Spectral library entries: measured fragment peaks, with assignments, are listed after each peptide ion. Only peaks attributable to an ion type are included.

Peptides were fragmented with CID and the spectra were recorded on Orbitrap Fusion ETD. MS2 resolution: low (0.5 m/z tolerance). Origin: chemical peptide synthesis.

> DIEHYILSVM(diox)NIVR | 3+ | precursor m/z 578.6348
{664.36, 100.0}[y5] {730.99, 99.0}[b12 2+] {780.60, 82.0}[b13 2+]
{442.98, 64.6}[b7 2+] {771.42, 55.8}[b6] {501.28, 51.3}[y4]
{884.44, 45.1}[b7] {665.38, 43.2}[y5 13C] {425.75, 42.9}[y7 2+]
{482.46, 42.3}[y8 2+] {850.43, 40.0}[y7] {274.16, 37.7}[y2]
{382.37, 34.4}[y6 2+] {617.50, 33.8}[b10 2+] {486.42, 32.8}[b8 2+]
{772.41, 31.0}[b6 13C] {763.45, 25.4}[y6] {536.22, 24.8}[b9 2+]
Confidence: very likely, 90%

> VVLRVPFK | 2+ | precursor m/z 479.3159
{759.56, 100.0}[y6] {811.60, 74.6}[b7] {567.47, 40.5}[b5]
{760.52, 40.4}[y6 13C] {812.55, 33.9}[b7 13C] {429.98, 30.2}[y7 2+]
{171.16, 28.3}[a2] {391.30, 27.0}[y3] {470.52, 26.5}[parent-H2O 2+]
{468.33, 19.0}[b4] {380.44, 17.6}[y6 2+] {199.20, 16.1}[b2]
{741.55, 13.6}[y6-H2O] {646.45, 13.4}[y5] {568.39, 12.5}[b5 13C]
{858.59, 10.2}[y7] {147.05, 9.1}[y1] {332.87, 8.9}[b6 2+]
{490.36, 7.7}[y4] {539.48, 7.5}[a5] {859.59, 5.5}[y7 13C]
{783.56, 5.1}[a7] {664.46, 4.6}[b6]
Confidence: near certain, 99%

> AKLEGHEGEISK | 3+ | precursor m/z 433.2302
{549.75, 100.0}[y10 2+] {427.43, 20.0}[parent-H2O 3+] {409.69, 17.6}[y11 3+]
{533.15, 16.3}[y5 or b10 2+] {129.07, 13.3}[y1-H2O] {662.30, 13.0}[y6]
{200.19, 10.3}[b2] {493.30, 9.2}[y9 2+] {318.81, 8.9}[b6 2+]
{484.46, 8.9}[y9-H2O 2+] {576.53, 7.3}[b11 2+] {383.23, 7.3}[b7 2+]
{400.44, 5.1}[y7 2+] {614.05, 5.0}[y11 2+] {347.27, 4.7}[y3]
{663.32, 4.4}[y6 13C] {234.14, 3.5}[y2] {856.41, 3.4}[y8]
{295.23, 2.7}[b3-H2O] {313.25, 2.6}[b3]
Confidence: near certain, 99%

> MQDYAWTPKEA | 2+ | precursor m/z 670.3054
{661.09, 100.0}[parent-H2O 2+] {545.30, 87.4}[y5] {444.25, 76.7}[y4]
{1080.46, 46.1}[y9] {896.33, 43.7}[b7] {795.34, 38.5}[b6]
{731.37, 27.9}[y6] {802.38, 22.0}[y7] {897.32, 21.3}[b7 13C]
{1081.44, 20.3}[y9 13C] {546.31, 20.1}[y5 13C] {878.36, 19.0}[b7-H2O]
{609.26, 17.6}[b5] {796.41, 14.4}[b6 13C] {538.22, 14.0}[b4]
{604.95, 13.7}[y10 2+] {445.25, 12.0}[y4 13C] {965.56, 11.9}[y8]
{260.12, 11.8}[b2] {732.23, 11.5}[y6 13C] {879.43, 10.4}[b7-H2O 13C]
{375.22, 9.7}[b3]
Confidence: near certain, 99%